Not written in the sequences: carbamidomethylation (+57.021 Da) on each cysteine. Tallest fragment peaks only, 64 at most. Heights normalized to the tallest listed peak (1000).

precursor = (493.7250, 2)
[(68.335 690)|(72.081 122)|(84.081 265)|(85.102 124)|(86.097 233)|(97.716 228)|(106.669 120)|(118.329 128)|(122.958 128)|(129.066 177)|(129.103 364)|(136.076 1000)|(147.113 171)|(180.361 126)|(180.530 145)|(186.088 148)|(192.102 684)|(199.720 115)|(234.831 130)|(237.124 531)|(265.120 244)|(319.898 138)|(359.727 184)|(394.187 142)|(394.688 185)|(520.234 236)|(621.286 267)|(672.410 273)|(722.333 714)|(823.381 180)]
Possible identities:
1) YTTTSEER: secure
Mods: none | Formula: C40H63N11O18 | Bond coverage: 4 of 7 | From protein: Cell division protein SepF (sepF, Q9ZHA2) | Protein's organism: Staphylococcus aureus | Measured neutral mass: 985.435 Da
Fragment ions:
136.076: imm Y
237.124: a2
265.120: b2
520.234: y4
621.286: y5
722.333: y6
823.381: y7

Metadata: Sample from Staphylococcus aureus. Sample details: material: cytoplasmic proteins; method: label-free nanoLC-MS/MS. Cleavage enzyme: trypsin.